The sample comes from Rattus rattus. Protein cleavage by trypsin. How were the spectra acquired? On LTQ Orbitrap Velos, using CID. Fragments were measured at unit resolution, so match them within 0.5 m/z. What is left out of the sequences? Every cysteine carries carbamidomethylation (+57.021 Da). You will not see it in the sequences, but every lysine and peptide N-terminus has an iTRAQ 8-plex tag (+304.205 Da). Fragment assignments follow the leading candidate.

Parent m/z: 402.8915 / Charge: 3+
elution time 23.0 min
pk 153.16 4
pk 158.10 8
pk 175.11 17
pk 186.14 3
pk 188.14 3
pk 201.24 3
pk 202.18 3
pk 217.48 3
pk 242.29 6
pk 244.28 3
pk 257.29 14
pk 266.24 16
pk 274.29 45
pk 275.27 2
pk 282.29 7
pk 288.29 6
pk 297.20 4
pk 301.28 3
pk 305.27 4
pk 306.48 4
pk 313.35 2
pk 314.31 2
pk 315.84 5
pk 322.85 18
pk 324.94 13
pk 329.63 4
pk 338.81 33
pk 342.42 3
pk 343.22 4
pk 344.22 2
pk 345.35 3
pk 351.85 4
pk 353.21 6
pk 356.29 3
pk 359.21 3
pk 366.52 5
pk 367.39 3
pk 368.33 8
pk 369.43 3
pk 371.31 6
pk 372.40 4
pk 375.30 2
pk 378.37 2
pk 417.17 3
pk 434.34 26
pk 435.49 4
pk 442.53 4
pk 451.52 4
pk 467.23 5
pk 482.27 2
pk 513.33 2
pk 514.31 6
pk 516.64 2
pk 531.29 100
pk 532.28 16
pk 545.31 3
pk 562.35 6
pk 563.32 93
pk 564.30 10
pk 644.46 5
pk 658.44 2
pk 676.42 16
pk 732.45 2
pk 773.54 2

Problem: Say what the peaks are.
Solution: y1 +R at 175.11, y2 +V at 274.29, y4 +QE at 531.29, y4++ at 266.24, y5 +I at 644.46, y5++ at 322.85, y6 +E at 773.54, b1 +E at 434.34, b2 +E at 563.32, b3 +I at 676.42, b3++ at 338.81, b2-H2O at 545.31, b3-H2O at 658.44, y4-H2O++ or y2-NH3 at 257.29, b1 isotope at 435.49, y4 isotope at 532.28, b2 isotope at 564.30

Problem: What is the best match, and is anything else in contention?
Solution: EEIQEVR [secure]

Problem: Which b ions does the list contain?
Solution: b1, b2 and b3.

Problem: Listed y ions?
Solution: y1, y2, y4, y5 and y6.

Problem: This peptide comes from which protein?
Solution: Pyruvate dehydrogenase E1 component subunit alpha, somatic form, mitochondrial (Pdha1, P26284, Rattus norvegicus), residues 305 to 311; number of other genes with the same peptide: 1.